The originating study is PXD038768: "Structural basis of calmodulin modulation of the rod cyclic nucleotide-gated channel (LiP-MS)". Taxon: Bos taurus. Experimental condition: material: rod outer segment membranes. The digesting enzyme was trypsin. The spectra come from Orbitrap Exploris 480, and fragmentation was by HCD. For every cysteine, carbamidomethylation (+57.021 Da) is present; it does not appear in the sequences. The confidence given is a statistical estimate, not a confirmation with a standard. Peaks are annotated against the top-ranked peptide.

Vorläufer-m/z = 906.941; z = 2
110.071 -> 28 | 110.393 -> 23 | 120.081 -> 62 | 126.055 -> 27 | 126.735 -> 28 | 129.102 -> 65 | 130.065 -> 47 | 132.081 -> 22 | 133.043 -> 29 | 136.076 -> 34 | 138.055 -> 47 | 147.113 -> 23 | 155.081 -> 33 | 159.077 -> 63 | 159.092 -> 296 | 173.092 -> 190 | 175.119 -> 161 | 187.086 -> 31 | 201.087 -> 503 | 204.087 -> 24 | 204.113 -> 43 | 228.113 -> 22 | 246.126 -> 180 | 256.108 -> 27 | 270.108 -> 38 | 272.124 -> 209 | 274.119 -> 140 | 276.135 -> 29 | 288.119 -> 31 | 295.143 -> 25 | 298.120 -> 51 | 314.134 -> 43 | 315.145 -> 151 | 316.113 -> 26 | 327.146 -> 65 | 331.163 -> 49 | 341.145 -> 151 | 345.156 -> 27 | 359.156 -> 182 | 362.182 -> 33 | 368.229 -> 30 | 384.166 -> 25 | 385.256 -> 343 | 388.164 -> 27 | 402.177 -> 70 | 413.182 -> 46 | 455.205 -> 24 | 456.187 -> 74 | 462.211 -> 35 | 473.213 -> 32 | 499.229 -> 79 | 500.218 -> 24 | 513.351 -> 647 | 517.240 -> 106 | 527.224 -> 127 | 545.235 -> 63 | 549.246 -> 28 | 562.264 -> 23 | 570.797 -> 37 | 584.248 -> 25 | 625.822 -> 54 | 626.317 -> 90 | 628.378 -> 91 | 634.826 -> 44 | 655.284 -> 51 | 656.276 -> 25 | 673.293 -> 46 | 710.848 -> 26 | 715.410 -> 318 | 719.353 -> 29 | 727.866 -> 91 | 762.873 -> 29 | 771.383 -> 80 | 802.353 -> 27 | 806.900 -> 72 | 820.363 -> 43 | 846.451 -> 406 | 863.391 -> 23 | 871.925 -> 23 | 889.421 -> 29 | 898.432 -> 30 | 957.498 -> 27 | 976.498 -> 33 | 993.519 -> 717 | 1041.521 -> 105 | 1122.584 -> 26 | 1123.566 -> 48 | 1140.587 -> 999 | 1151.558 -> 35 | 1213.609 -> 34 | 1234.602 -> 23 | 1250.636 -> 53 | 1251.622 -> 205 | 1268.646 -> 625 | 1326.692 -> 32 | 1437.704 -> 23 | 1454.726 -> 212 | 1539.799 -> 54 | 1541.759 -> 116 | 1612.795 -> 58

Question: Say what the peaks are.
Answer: 175.119 is y1+, 385.256 is y3+, 513.351 is y4+, 628.378 is y5+, 715.410 is y6+, 846.451 is y7+, 993.519 is y8+, 1140.587 is y9+, 570.797 is y9++, 1268.646 is y10+, 634.826 is y10++, 1454.726 is y11+, 727.866 is y11++, 1541.759 is y12+, 771.383 is y12++, 1612.795 is y13+, 806.900 is y13++, 201.087 is b2+, 272.124 is b3+, 359.156 is b4+, 545.235 is b5+, 673.293 is b6+, 820.363 is b7+, 368.229 is y3-NH3+, 976.498 is y8-NH3+, 1122.584 is y9-H2O+, 1123.566 is y9-NH3+, 1250.636 is y10-H2O+, 1251.622 is y10-NH3+, 625.822 is y10-H2O++, 626.317 is y10-NH3++, 1437.704 is y11-NH3+, 719.353 is y11-NH3++, 762.873 is y12-NH3++, 341.145 is b4-H2O+, 527.224 is b5-H2O+, 655.284 is b6-H2O+, 802.353 is b7-H2O+, 173.092 is a2+, 331.163 is a4+, 517.240 is a5+, 898.432 is parent-NH3++, 159.077 is internal AS, 246.126 is internal SW-CO, 256.108 is internal SW-H2O, 270.108 is internal EAS-H2O, 274.119 is internal SW, 276.135 is internal QF, 288.119 is internal EAS, 295.143 is internal FF, 315.145 is internal WQ, 327.146 is internal ASW-H2O, 345.156 is internal ASW, 384.166 is internal SWQ-H2O, 402.177 is internal SWQ, 462.211 is internal WQF, 473.213 is internal ASWQ, 549.246 is internal SWQF, 120.081 is F immonium, 159.092 is W immonium

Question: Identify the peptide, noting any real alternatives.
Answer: AEASWQFFMSDKPLR (99%)